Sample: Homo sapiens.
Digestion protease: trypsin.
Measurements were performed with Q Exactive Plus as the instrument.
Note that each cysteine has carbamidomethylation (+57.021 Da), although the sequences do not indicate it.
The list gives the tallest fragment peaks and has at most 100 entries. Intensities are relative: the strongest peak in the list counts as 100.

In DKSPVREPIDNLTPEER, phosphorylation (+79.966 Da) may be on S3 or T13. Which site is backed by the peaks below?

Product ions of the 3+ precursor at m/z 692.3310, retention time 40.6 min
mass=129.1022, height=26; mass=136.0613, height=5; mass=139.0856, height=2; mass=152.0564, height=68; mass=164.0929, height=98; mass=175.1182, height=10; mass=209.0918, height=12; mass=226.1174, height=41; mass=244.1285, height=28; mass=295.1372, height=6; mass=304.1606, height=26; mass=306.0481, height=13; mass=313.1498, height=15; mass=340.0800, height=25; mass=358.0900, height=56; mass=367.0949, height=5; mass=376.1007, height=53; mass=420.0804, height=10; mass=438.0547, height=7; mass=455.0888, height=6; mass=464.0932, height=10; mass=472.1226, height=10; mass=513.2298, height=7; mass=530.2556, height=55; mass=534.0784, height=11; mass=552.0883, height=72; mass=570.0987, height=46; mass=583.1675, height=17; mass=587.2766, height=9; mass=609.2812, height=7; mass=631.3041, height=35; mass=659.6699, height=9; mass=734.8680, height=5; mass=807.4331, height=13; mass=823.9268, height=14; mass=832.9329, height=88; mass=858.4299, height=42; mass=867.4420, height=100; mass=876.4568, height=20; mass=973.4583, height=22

Site assignment: S3 (DKS[Phospho]PVREPIDNLTPEER). y5 at 631.3041, y14 2+ at 832.9329 and y7 at 858.4299 will fit S3 but will not fit T13.

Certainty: confident
Explained peaks:
m/z 175.1182: y1
m/z 226.1174: b2-H2O
m/z 244.1285: b2
m/z 304.1606: y2
m/z 313.1498: b3-H3PO4
m/z 513.2298: y4-NH3
m/z 530.2556: y4
m/z 609.2812: b10 2+
m/z 631.3041: y5
m/z 659.6699: precursor-H3PO4 3+
m/z 734.8680: y12 2+
m/z 823.9268: y14-H2O 2+
m/z 832.9329: y14 2+
m/z 858.4299: y7
m/z 867.4420: y15-H3PO4 2+
m/z 973.4583: y8